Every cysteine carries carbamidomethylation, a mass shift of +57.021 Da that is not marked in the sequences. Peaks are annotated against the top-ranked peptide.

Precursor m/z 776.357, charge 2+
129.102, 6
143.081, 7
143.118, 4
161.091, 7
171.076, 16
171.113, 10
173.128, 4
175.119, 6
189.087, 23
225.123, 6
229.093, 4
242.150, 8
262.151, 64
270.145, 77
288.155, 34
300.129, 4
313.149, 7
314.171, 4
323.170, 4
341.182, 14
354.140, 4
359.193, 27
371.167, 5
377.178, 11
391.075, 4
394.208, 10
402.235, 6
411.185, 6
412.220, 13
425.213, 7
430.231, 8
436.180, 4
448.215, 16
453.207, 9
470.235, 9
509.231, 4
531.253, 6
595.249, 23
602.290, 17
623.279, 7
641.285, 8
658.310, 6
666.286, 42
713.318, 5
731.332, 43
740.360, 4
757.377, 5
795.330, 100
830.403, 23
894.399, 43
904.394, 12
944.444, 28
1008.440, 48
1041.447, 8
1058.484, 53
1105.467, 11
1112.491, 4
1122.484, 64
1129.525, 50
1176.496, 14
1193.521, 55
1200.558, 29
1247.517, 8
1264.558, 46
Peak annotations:
int. AA: 143.081
int. VA-CO: 143.118
a2: 161.091
b2-H2O: 171.076
int. VA: 171.113
y1: 175.119
b2: 189.087
int. NN: 229.093
int. VAA: 242.150
y2: 262.151
b3-H2O: 270.145
b3: 288.155
int. ANN: 300.129
b4-H2O: 341.182
b4: 359.193
int. AANN: 371.167
y3: 377.178
a5: 402.235
b5-H2O: 412.220
b5: 430.231
y4: 448.215
y5-CH4SO: 531.253
y5: 595.249
y6-CH4SO: 602.290
b7-NH3: 641.285
b7: 658.310
y6: 666.286
y7-CH4SO: 731.332
b8-NH3: 740.360
b8: 757.377
y7: 795.330
y8-CH4SO: 830.403
y8: 894.399
y9-CH4SO: 944.444
y9: 1008.440
y10-CH4SO: 1058.484
y10-NH3: 1105.467
y10: 1122.484
y11-CH4SO: 1129.525
y11-NH3: 1176.496
y11: 1193.521
y12-CH4SO: 1200.558
y12: 1264.558
Putative peptide: STVAANNVEAM[Oxidation]ADSR
Confidence: secure
PTMs: oxidation on M11
Formula: C60H102N20O26S
Calculated mass: 1550.6995 Da
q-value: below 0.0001
Protein: Autophagy-related protein 11 (SMACR_04225, A0A8S8ZU56)
Taxon: Sordaria macrospora

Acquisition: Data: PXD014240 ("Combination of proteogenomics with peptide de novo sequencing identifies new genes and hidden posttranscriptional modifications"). Organism(s): Sordaria macrospora. Sample conditions: strain: R19027 (wild type); genotype: wild type; genome: PRJNA391581; material: mycelium; time: 7 days; medium: BMM liquid medium; method: trypsin digestion, pH 8. Cleaved with trypsin.